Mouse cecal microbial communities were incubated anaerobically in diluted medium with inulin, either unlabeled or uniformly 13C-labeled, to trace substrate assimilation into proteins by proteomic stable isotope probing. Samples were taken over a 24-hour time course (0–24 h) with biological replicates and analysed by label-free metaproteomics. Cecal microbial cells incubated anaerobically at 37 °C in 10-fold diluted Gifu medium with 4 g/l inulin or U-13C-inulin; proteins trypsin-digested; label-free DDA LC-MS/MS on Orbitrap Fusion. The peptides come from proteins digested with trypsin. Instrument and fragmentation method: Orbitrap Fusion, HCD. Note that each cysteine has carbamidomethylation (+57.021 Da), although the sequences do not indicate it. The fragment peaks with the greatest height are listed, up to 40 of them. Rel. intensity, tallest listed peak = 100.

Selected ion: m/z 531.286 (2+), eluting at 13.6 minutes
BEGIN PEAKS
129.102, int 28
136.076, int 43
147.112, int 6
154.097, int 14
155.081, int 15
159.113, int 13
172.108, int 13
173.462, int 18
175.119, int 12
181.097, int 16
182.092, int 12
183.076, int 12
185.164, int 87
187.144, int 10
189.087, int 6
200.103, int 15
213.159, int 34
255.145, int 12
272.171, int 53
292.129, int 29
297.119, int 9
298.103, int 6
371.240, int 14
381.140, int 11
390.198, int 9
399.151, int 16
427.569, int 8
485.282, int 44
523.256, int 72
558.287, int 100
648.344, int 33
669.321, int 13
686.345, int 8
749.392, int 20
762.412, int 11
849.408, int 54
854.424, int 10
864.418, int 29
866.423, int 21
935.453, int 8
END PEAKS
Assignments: y6+ = 558.287 | a2+ = 185.164 | y8+ = 849.408 | immonium Y = 136.076 | b2+ = 213.159 | y1-H2O+ = 129.102 | y7-NH3+ = 669.321 | y4+ = 390.198 | y7+ = 686.345 | y1+ = 147.112
Proposed peptide: LVYQPAGGEK 99%
Modified residues: none | Molecular formula: C48H76N12O15 | Calculated monoisotopic mass: 1060.5553 Da | Intensity explained: 40% | Bond coverage: 5 of 9